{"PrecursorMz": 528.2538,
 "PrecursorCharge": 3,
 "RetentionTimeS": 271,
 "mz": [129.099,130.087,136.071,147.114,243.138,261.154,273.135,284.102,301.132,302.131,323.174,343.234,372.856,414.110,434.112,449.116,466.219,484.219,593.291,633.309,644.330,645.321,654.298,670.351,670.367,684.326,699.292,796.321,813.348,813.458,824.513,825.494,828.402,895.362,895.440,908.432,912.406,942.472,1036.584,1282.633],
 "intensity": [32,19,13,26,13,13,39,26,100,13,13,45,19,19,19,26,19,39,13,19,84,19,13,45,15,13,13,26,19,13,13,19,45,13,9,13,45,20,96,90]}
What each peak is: 130.087 is y1-NH3, 147.114 is y1, 273.135 is a2, 301.132 is b2, 593.291 is y11 2+, 633.309 is y12-NH3 2+, 644.330 is y6, 654.298 is b12 2+, 828.402 is y8, 1282.633 is y12
Best candidate: YHPDKNPSPEAAEK (90%)
PTMs: none
Chemical formula: C69H103N19O24
Explained intensity: 39%
Bonds covered: 6 of 13
Observed mass: 1581.740 Da
Order taken from the database: Y1-H2, D4-N6, P7-S8, P9-A12

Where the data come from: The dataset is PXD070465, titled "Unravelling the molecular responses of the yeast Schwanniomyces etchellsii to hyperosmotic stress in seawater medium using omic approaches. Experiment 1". Recorded for this sample: organism: Schwanniomyces etchellsii; strain: CECT 11406; material: yeast cells. Proteolysis was carried out with trypsin. Recorded on TripleTOF 6600+.